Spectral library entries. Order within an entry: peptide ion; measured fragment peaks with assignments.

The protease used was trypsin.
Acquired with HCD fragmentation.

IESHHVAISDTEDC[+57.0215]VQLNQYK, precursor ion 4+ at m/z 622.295
175.119	67	?
191.055	40	?
227.722	38	?
227.732	374	?
227.748	999	?
228.134	62	int(VQ)
272.172	282	?
310.175	45	y2
387.698	46	b7^2+
397.212	47	y6^2+
461.248	80	?
478.887	41	b13^3+
502.228	46	?
535.252	55	y4-NH3
545.269	62	b10^2+
552.277	120	y4
552.715	47	?
586.791	53	b11-H2O^2+
595.795	50	b11^2+
604.281	53	b5
626.790	50	?
647.346	163	?
651.310	42	b12-H2O^2+
660.314	103	b12^2+
665.361	188	y5
703.353	65	b6
717.829	121	b13^2+
752.336	176	?
760.431	151	?
774.387	88	b7
776.395	100	y6-NH3
784.347	39	?
793.419	282	y6
797.841	194	b14^2+
887.474	67	b8
892.489	59	y7
911.409	41	b16^2+
958.348	46	?
1005.361	43	?
1121.406	40	?
Confidence: secure, 99%